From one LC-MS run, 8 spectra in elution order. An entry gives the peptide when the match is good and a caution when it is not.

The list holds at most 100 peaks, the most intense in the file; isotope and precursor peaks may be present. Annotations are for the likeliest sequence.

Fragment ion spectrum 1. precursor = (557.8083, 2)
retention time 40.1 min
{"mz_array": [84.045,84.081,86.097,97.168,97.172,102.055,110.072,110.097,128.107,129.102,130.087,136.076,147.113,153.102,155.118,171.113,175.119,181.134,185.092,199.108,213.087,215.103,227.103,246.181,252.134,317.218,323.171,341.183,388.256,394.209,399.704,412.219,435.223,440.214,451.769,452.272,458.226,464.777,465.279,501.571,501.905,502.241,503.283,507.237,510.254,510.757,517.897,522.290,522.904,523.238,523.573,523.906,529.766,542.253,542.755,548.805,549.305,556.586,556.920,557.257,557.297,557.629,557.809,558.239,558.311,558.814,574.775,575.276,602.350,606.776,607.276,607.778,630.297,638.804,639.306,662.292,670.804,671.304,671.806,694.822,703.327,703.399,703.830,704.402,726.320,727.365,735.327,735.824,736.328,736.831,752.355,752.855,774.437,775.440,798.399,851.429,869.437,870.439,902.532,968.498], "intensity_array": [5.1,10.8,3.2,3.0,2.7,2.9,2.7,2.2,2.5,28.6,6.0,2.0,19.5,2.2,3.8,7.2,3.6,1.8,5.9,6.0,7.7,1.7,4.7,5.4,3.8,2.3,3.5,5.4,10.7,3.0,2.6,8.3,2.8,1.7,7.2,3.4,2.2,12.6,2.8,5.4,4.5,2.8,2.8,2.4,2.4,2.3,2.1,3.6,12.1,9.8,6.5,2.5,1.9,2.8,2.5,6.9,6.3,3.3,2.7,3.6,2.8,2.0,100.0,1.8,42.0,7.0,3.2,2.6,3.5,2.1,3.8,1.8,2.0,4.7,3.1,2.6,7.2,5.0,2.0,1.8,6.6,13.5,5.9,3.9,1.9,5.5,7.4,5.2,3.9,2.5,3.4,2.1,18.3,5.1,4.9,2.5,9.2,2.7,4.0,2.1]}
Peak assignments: 84.08 imm(K-NH3), 129.10 y1-H2O, 130.09 y1-NH3, 147.11 y1, 171.11 AV internal, 185.09 a2, 213.09 b2, 215.10 VD internal, 246.18 y2, 317.22 y3, 323.17 b3-H2O, 341.18 b3, 388.26 y4, 394.21 b4-H2O, 399.70 b8++, 412.22 b4, 435.22 b9++, 451.77 y9++, 452.27 y9++ isotope, 503.28 y5, 548.81 precursor-H2O++, 549.31 precursor-H2O++ isotope, 557.81 precursor++, 558.31 precursor++ isotope, 558.81 precursor++ 2nd isotope, 602.35 y6, 703.40 y7, 704.40 y7 isotope, 727.37 b7, 774.44 y8, 775.44 y8 isotope, 798.40 b8, 851.43 b9-H2O, 869.44 b9, 870.44 b9 isotope, 902.53 y9, 968.50 b10
Ranked matches:
* [+26.0157]-ADKATVDAAVK (confidence 55%)

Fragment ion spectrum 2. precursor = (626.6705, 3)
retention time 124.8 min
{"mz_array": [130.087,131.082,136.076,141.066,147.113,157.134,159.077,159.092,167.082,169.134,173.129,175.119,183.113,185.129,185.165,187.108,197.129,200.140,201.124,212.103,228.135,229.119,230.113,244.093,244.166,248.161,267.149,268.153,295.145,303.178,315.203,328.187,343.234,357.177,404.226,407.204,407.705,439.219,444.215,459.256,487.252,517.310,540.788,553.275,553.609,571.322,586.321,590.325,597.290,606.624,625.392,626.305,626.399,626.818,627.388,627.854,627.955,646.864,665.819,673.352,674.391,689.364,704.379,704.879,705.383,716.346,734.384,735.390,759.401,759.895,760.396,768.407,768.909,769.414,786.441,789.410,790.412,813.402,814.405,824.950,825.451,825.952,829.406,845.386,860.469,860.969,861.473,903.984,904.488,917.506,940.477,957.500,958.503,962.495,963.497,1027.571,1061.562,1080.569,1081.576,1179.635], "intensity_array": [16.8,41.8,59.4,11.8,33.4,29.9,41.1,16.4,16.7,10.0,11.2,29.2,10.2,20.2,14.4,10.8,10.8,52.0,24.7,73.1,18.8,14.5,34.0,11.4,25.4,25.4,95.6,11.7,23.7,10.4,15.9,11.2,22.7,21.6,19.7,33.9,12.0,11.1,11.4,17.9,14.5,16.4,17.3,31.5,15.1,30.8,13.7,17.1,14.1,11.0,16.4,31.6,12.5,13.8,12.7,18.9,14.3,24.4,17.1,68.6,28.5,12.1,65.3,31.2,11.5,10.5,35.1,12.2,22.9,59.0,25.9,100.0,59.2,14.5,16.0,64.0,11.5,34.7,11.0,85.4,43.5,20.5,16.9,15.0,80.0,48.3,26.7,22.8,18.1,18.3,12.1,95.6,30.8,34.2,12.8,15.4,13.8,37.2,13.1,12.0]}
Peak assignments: 130.09 y1-NH3, 131.08 a2, 136.08 imm(Y), 141.07 b2-H2O, 147.11 y1, 157.13 AL-CO internal, 159.08 b2, 185.13 AL internal, 201.12 y4-NH3++, 212.10 b3-H2O, 229.12 DL internal, 230.11 b3, 244.09 QD internal, 248.16 y2, 328.19 DLV internal, 343.23 y3-H2O, 357.18 LQD internal, 459.26 y9++, 540.79 y10++, 590.33 y11++, 646.86 y12++, 704.38 y13++, 704.88 y13++ isotope, 705.38 y13++ 2nd isotope, 759.40 y14-H2O++, 759.90 y14-NH3++, 760.40 y14-NH3++ isotope, 768.41 y14++, 768.91 y14++ isotope, 769.41 y14++ 2nd isotope, 789.41 y8, 790.41 y8 isotope, 824.95 y15++, 825.45 y15++ isotope, 825.95 y15++ 2nd isotope, 860.47 y16++, 860.97 y16++ isotope, 861.47 y16++ 2nd isotope, 903.98 y17++, 904.49 y17++ isotope, 917.51 y9, 1080.57 y10, 1081.58 y10 isotope, 1179.64 y11
Ranked matches:
* ASALQDLVYKN[+0.9840]GQAGITK (confidence 95%)
Precursor mass error: +0.1 ppm | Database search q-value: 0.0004

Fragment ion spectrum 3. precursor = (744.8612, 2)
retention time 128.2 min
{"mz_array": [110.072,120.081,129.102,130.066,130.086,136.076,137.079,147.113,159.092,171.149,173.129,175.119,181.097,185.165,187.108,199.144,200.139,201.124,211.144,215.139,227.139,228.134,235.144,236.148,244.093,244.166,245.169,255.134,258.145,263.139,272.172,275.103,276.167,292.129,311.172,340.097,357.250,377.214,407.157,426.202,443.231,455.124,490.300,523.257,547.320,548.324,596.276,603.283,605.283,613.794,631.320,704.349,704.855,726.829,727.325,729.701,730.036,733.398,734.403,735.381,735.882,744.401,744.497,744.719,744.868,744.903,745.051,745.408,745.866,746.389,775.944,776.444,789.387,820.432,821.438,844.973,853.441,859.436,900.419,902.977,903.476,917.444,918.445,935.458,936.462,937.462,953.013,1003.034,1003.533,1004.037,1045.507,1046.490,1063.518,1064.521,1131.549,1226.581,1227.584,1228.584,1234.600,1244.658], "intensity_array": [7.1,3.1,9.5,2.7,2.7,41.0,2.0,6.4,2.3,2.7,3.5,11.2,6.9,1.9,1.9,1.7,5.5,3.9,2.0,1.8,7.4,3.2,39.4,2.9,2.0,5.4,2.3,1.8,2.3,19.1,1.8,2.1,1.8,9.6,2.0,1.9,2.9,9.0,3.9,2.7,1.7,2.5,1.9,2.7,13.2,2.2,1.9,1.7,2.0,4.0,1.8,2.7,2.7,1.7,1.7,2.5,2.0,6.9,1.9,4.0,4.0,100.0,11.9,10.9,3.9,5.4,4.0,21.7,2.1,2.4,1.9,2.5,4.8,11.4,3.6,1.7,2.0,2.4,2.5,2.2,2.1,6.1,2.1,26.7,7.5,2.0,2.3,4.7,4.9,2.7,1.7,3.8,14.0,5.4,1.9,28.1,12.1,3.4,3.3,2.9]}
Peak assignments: 136.08 imm(Y), 137.08 imm(Y) isotope, 159.09 imm(W), 175.12 y1, 215.14 IT internal, 235.14 a2, 236.15 a2 isotope, 244.09 QN[+0.9840] internal, 263.14 b2, 276.17 y2, 292.13 YQ internal, 377.21 y3, 407.16 YQN[+0.9840] internal, 426.20 b3, 490.30 y4, 523.26 y9-H2O++, 547.32 y5, 548.32 y5 isotope, 605.28 y10-NH3++, 613.79 y10++, 733.40 y6, 734.40 y6 isotope, 820.43 y7, 821.44 y7 isotope, 917.44 y8-H2O, 918.45 y8-H2O isotope, 935.46 y8, 936.46 y8 isotope, 937.46 y8 2nd isotope, 1045.51 y9-H2O, 1046.49 y9-NH3, 1063.52 y9, 1064.52 y9 isotope, 1226.58 y10, 1227.58 y10 isotope, 1228.58 y10 2nd isotope
Ranked matches:
* YVYQN[+0.9840]SWGITTR (confidence 99%)
Precursor mass error: +2.3 ppm | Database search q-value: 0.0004

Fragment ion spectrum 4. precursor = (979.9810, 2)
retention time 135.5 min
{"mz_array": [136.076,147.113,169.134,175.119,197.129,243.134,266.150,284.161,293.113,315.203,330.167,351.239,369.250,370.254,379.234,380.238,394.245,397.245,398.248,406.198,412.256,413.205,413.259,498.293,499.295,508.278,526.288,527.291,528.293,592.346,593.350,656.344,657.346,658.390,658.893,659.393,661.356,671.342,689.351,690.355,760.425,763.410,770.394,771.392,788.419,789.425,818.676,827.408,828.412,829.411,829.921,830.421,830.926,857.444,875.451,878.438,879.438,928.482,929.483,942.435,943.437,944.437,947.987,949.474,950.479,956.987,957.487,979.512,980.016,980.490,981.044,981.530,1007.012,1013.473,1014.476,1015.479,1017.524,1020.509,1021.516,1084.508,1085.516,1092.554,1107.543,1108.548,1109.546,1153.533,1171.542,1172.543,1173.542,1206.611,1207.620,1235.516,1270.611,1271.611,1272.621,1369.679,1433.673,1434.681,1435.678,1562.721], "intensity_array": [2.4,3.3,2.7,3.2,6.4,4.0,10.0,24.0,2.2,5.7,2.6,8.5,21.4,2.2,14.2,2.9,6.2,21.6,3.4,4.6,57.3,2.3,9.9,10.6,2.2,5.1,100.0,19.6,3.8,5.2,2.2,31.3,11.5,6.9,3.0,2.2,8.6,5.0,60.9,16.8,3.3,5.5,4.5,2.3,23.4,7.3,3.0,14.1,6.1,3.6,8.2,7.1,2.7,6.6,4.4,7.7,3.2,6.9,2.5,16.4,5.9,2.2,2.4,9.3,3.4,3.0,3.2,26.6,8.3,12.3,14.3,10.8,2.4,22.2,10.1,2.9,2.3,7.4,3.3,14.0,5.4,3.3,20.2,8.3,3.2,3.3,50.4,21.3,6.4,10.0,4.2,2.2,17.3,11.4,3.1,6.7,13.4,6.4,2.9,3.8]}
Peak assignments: 136.08 imm(Y), 147.11 y1, 169.13 a2, 197.13 b2, 243.13 LE internal, 266.15 b3-H2O, 284.16 b3, 293.11 EY internal, 315.20 y3, 330.17 SLE internal, 369.25 a4, 370.25 a4 isotope, 379.23 b4-H2O, 380.24 b4-H2O isotope, 394.25 y4-H2O, 397.25 b4, 398.25 b4 isotope, 406.20 LEY internal, 412.26 y4, 413.26 y4 isotope, 498.29 a5, 499.30 a5 isotope, 508.28 b5-H2O, 526.29 b5, 527.29 b5 isotope, 528.29 b5 2nd isotope, 592.35 y6-CH4SO, 593.35 y6-CH4SO isotope, 656.34 y6, 657.35 y6 isotope, 661.36 a6, 671.34 b6-H2O, 689.35 b6, 690.36 b6 isotope, 760.43 a7, 763.41 y8-CH4SO, 770.39 y7, 771.39 y7 isotope, 788.42 b7, 789.43 b7 isotope, 827.41 y8, 828.41 y8 isotope, 829.41 y8 2nd isotope, 857.44 b8-H2O, 875.45 b8, 878.44 y9-CH4SO, 879.44 y9-CH4SO isotope, 928.48 b9-H2O, 929.48 b9-H2O isotope, 942.44 y9, 943.44 y9 isotope, 944.44 y9 2nd isotope, 947.99 precursor-CH4SO++, 949.47 y10-CH4SO, 950.48 y10-CH4SO isotope, 1013.47 y10, 1014.48 y10 isotope, 1015.48 y10 2nd isotope, 1017.52 b10, 1020.51 y11-CH4SO, 1021.52 y11-CH4SO isotope, 1084.51 y11, 1085.52 y11 isotope, 1107.54 y12-CH4SO, 1108.55 y12-CH4SO isotope, 1109.55 y12-CH4SO 2nd isotope, 1153.53 y12-H2O, 1171.54 y12, 1172.54 y12 isotope, 1173.54 y12 2nd isotope, 1206.61 y13-CH4SO, 1207.62 y13-CH4SO isotope, 1270.61 y13, 1271.61 y13 isotope, 1272.62 y13 2nd isotope, 1369.68 y14-CH4SO, 1433.67 y14, 1434.68 y14 isotope, 1435.68 y14 2nd isotope, 1562.72 y15
Ranked matches:
* [+26.0157]-LGSLEYVSAADGNPM[+15.9949]PPAK (confidence 90%)
Precursor mass error: +1.0 ppm | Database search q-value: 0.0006

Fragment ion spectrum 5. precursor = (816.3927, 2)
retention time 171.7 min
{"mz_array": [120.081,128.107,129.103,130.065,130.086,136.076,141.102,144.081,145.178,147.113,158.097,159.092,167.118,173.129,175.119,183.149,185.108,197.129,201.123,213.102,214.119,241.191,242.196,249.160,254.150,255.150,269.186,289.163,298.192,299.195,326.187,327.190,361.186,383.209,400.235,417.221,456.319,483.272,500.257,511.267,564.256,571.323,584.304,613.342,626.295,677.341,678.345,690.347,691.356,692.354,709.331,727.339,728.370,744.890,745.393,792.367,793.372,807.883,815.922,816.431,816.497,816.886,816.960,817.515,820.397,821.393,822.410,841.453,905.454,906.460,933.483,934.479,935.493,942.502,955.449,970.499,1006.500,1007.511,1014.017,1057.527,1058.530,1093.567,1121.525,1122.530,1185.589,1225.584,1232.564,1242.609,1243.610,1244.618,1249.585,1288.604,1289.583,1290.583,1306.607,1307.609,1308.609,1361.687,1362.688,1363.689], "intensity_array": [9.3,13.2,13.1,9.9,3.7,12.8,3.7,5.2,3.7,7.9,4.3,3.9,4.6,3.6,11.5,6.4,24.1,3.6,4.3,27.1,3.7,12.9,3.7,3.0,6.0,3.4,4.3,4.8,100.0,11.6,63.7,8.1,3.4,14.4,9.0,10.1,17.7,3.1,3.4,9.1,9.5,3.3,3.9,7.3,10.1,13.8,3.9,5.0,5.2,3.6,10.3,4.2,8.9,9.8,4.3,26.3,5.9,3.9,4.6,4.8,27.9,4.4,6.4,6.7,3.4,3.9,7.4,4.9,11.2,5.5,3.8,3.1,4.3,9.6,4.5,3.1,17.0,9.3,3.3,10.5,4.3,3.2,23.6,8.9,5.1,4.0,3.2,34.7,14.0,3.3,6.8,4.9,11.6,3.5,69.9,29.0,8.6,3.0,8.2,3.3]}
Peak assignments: 159.09 imm(W), 175.12 y1, 289.16 y2, 298.19 a2, 299.20 a2 isotope, 326.19 b2, 327.19 b2 isotope, 383.21 b3, 417.22 y3, 483.27 a4, 500.26 y4-CH4SO, 511.27 b4, 564.26 y4, 613.34 y5-CH4SO, 626.30 b5, 677.34 y5, 678.35 y5 isotope, 709.33 b6-H2O, 727.34 b6, 728.37 y6-CH4SO, 792.37 y6, 793.37 y6 isotope, 807.88 precursor-NH3++, 822.41 b7-H2O, 841.45 y7-CH4SO, 905.45 y7, 906.46 y7 isotope, 942.50 y8-CH4SO, 955.45 b8, 1006.50 y8, 1007.51 y8 isotope, 1057.53 y9-CH4SO, 1058.53 y9-CH4SO isotope, 1121.53 y9, 1122.53 y9 isotope, 1185.59 y10-CH4SO, 1232.56 y10-NH3, 1242.61 y11-CH4SO, 1243.61 y11-CH4SO isotope, 1244.62 y11-CH4SO 2nd isotope, 1249.59 y10, 1288.60 y11-H2O, 1289.58 y11-NH3, 1290.58 y11-NH3 isotope, 1306.61 y11, 1307.61 y11 isotope, 1308.61 y11 2nd isotope
Ranked matches:
* [+26.0157]-LWGQDTIDLM[+15.9949]QNR (confidence 65%)

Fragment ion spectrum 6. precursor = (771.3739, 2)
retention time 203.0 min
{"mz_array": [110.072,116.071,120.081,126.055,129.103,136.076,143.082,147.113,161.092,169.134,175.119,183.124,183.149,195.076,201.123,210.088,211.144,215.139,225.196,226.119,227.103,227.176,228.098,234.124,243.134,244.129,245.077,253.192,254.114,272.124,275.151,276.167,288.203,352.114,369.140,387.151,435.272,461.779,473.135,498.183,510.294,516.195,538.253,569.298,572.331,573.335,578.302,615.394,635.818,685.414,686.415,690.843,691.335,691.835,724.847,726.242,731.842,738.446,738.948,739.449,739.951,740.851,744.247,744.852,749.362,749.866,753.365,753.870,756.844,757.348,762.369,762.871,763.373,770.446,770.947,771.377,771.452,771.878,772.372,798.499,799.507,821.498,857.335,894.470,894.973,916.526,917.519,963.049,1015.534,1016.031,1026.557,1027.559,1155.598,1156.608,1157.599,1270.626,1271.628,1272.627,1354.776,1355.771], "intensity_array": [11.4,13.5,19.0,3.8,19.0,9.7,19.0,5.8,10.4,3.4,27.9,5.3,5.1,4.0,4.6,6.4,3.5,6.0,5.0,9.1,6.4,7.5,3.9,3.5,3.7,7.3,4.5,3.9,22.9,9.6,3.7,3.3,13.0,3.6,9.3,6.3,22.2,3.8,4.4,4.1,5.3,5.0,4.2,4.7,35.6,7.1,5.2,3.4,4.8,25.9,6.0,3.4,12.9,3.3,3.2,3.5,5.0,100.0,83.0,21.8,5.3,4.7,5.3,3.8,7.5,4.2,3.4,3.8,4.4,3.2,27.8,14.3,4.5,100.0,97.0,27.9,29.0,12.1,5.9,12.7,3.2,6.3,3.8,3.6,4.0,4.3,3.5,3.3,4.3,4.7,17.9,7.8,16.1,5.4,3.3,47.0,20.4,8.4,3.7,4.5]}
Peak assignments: 110.07 imm(H), 116.07 a1, 120.08 imm(F), 175.12 y1, 227.18 IL internal, 244.13 a2, 245.08 DE internal, 254.11 b2-H2O, 272.12 b2, 288.20 y2, 369.14 b3-H2O, 387.15 b3, 435.27 y3, 473.14 DEC[+125.0477] internal, 498.18 b4-H2O, 516.20 b4, 569.30 y8-H2O++, 572.33 y4, 573.34 y4 isotope, 578.30 y8++, 635.82 y9++, 685.41 y5, 686.42 y5 isotope, 690.84 y10-H2O++, 691.34 y10-NH3++, 691.84 y10-NH3++ isotope, 726.24 b5-H2O, 744.25 b5, 762.37 precursor-H2O++, 762.87 precursor-H2O++ isotope, 763.37 precursor-H2O++ 2nd isotope, 771.38 precursor++, 771.88 precursor++ isotope, 798.50 y6, 799.51 y6 isotope, 857.34 b6, 1026.56 y7, 1027.56 y7 isotope, 1155.60 y8, 1156.61 y8 isotope, 1270.63 y9, 1271.63 y9 isotope, 1272.63 y9 2nd isotope
Ranked matches:
* [+42.0106]-TQDEC[+125.0477]ILHFLR (confidence 85%)
Precursor mass error: -0.8 ppm | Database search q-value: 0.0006

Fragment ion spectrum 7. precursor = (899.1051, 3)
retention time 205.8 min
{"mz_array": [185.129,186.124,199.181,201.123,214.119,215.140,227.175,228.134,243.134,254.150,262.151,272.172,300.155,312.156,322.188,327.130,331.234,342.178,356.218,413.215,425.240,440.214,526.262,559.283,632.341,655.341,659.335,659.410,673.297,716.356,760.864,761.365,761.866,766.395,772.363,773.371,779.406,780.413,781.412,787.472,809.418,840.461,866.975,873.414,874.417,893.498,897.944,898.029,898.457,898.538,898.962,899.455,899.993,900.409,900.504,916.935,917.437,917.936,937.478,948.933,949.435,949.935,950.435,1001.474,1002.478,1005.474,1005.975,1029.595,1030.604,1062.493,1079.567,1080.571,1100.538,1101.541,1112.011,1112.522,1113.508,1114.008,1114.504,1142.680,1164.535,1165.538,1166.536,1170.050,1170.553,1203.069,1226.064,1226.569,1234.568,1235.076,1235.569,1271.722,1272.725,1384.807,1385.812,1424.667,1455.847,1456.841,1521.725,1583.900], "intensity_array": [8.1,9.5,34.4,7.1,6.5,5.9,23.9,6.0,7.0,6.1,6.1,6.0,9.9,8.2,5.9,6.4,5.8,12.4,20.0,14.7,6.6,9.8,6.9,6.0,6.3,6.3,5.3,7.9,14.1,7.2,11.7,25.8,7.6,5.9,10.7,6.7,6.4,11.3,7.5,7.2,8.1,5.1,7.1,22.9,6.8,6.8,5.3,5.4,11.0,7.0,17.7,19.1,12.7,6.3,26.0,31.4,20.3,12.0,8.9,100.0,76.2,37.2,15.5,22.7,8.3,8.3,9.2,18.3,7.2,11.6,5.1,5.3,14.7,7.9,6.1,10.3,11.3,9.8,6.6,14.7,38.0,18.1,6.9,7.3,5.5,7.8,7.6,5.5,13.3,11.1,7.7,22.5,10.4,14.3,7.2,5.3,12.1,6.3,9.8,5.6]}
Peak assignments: 185.13 b2, 300.16 b3, 322.19 y2, 440.21 b5-H2O, 840.46 y6, 916.94 y16-CH4SO++, 917.44 y16-CH4SO++ isotope, 917.94 y16-CH4SO++ 2nd isotope, 937.48 y7-H2O, 948.93 y16++, 949.44 y16++ isotope, 949.94 y16++ 2nd isotope, 950.44 y16++ 3rd isotope, 1005.47 y17++, 1005.98 y17++ isotope, 1062.49 y18++
Ranked matches:
* IADASINLPPFDM[+15.9949]GHSGDIYLEFR selected as M+1 (confidence 80%)

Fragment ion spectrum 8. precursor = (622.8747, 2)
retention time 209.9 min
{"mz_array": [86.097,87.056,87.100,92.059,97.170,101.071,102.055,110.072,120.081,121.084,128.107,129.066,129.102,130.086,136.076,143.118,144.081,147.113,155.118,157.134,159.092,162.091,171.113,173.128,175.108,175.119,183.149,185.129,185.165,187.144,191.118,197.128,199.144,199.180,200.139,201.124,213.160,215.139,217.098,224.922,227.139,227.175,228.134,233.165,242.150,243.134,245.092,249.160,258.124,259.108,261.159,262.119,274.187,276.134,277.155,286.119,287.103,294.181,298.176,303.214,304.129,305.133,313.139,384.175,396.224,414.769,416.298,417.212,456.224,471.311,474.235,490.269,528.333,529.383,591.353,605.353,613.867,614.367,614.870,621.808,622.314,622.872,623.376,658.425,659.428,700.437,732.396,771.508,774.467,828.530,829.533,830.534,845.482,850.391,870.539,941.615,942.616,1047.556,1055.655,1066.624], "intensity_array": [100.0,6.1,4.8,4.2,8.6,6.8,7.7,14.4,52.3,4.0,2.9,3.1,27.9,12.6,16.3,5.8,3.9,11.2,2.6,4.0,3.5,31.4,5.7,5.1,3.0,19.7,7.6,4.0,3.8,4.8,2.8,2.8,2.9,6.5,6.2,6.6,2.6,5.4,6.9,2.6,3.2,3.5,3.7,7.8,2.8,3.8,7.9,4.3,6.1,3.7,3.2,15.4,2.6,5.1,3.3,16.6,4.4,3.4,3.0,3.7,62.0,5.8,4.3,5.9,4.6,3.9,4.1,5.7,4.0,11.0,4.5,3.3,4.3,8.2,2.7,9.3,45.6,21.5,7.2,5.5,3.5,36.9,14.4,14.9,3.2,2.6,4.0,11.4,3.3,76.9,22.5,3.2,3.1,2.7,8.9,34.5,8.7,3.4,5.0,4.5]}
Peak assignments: 86.10 imm(L/I), 87.06 imm(N), 87.10 imm(L/I) isotope, 102.06 imm(E), 120.08 imm(F), 121.08 imm(F) isotope, 143.12 IG-CO internal, 162.09 a1, 171.11 IG internal, 175.12 y1, 199.18 LL-CO internal, 200.14 NI-CO internal, 215.14 LE-CO internal, 227.18 LL internal, 228.13 NI internal, 243.13 LE internal, 276.13 a2, 286.12 b2-H2O, 287.10 b2-NH3, 303.21 y2, 304.13 b2, 305.13 b2 isotope, 414.77 y7++, 416.30 y3, 417.21 b3, 456.22 b4-H2O, 471.31 y8++, 474.24 b4, 528.33 y9++, 529.38 y4, 613.87 precursor-H2O++, 614.37 precursor-H2O++ isotope, 614.87 precursor-H2O++ 2nd isotope, 622.87 precursor++, 623.38 precursor++ isotope, 658.43 y5, 659.43 y5 isotope, 771.51 y6, 828.53 y7, 829.53 y7 isotope, 830.53 y7 2nd isotope, 941.62 y8, 942.62 y8 isotope, 1055.66 y9
Ranked matches:
* [+42.0106]-FNIGLELLKR (confidence 75%)

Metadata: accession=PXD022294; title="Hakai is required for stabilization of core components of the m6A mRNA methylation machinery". Material from Drosophila melanogaster was analysed. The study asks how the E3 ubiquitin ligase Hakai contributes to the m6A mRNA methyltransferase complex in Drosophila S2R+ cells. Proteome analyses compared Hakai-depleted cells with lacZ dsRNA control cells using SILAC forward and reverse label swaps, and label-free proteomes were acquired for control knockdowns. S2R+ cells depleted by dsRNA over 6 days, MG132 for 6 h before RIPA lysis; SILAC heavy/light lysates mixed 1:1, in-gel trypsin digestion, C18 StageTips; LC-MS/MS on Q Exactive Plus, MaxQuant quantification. Experimental condition: strain: S2R+; material: cells; genotype: control knockdown (lacZ dsRNA). Proteolysis: trypsin. Fragmentation was carried out by HCD, with Q Exactive Plus as the instrument.